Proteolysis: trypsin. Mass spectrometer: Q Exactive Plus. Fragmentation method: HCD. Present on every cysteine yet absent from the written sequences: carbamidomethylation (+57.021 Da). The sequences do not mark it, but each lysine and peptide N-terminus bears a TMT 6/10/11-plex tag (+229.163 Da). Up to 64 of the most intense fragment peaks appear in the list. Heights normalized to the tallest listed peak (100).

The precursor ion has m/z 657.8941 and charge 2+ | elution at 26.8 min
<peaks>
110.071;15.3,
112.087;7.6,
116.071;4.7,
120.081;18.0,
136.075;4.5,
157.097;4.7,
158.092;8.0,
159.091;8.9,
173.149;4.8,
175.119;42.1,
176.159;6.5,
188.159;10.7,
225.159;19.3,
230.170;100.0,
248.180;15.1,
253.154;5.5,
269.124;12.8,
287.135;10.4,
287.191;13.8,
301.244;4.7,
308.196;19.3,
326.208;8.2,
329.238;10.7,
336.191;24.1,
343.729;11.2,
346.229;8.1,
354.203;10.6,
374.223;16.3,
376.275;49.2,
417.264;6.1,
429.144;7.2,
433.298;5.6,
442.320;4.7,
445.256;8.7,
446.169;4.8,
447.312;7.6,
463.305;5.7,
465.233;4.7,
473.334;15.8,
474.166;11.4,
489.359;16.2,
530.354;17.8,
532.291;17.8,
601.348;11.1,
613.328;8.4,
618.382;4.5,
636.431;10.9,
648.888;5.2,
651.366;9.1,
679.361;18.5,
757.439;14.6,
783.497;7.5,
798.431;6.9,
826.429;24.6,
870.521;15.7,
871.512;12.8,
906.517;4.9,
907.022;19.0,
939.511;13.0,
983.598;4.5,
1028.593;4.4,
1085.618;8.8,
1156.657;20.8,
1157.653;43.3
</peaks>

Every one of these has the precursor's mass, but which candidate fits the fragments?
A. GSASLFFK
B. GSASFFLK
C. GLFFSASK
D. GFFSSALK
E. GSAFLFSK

Candidate B. Series b and y, matched ions: 9 for A, 13 for B, 5 for C, 6 for D and 8 for E.

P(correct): 99%
Fragment ions: 376.275 y1 +K, 489.359 y2 +L, 636.431 y3 +F, 783.497 y4 +F, 870.521 y5 +S, 1028.593 y7 +SA, 287.191 b1 +G, 374.223 b2 +S, 445.256 b3 +A, 532.291 b4 +S, 679.361 b5 +F, 826.429 b6 +F, 939.511 b7 +L, 346.229 a2, 417.264 a3, 651.366 a5, 798.431 a6, 648.888 p-18(2+), 120.081 immonium F, 230.170 tag ion